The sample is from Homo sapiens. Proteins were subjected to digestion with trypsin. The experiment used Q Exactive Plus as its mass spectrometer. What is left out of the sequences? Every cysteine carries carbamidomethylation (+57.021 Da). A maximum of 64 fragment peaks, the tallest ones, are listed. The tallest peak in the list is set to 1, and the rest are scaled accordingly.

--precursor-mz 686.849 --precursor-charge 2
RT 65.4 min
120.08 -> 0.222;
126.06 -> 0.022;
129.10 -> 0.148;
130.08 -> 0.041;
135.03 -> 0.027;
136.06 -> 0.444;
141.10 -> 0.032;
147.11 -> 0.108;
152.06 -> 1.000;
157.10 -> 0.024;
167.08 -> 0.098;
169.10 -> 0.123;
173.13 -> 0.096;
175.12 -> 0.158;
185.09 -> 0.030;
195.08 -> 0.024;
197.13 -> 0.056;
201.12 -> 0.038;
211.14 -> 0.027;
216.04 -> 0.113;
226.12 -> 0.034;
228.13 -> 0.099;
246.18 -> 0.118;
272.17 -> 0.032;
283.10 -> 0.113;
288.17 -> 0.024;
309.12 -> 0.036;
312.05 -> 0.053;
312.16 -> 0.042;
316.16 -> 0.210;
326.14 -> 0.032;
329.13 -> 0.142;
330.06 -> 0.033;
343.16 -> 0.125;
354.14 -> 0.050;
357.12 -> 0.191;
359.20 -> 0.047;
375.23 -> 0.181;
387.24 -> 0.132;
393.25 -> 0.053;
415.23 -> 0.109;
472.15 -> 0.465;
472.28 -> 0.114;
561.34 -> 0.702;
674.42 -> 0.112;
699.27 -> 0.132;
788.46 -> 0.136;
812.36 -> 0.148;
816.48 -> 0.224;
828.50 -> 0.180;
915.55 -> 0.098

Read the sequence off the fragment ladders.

The precursor is at m/z 686.849, its charge is 2+, and its neutral mass is 1371.683 Da.

The y series is read from the C-terminus and starts from water plus a proton (19.018):
y1 147.11: +128.09 = K
y2 246.18: +99.07 = V
y3 393.25: +147.07 = F
y5 561.34: +168.09 = maybe A + P; order not shown
y6 674.42: +113.08 = L/I
y7 788.46: +114.04 = N
Delta (MH+ - last y): 584.23 = a stretch of undetermined residues

Here is the b series, read from the N-terminus and starting from a proton (1.007):
b(n) 357.12: +356.11 = a stretch of undetermined residues
b(n) 472.15: +115.03 = D
b(n) 699.27: +227.12 = maybe A + R, or L/I + N, or Q + V; order not shown
b(n) 812.36: +113.09 = L/I

Across the two ladders, b 472.15 to the complement of y 788.46: 113.09 = L/I

Putting the steps together: (356.11 Da)DLNL(168.09 Da)FVK. This is not a full sequence. Mass does not tell L from I, so L stands for either.

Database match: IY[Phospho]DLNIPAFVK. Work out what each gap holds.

356.11 = IY[Phospho] (calculated 356.114)
168.09 = PA (calculated 168.090)
Whole peptide: calculated 1371.684 Da, measured 1371.683.

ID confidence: 99%
Ions assigned: 147.11 (y1 +K) | 246.18 (y2 +V) | 393.25 (y3 +F) | 561.34 (y5 +PA) | 674.42 (y6 +I) | 788.46 (y7 +N) | 357.12 (b2 +IY[Phospho]) | 472.15 (b3 +D) | 699.27 (b5 +LN) | 812.36 (b6 +I) | 129.10 (y1-H2O) | 130.08 (y1-NH3) | 329.13 (a2) | 316.16 (internal-PAF) | 343.16 (internal-DLN) | 415.23 (internal-PAFV) | 120.08 (imm(F)) | 216.04 (imm(Y(ph)))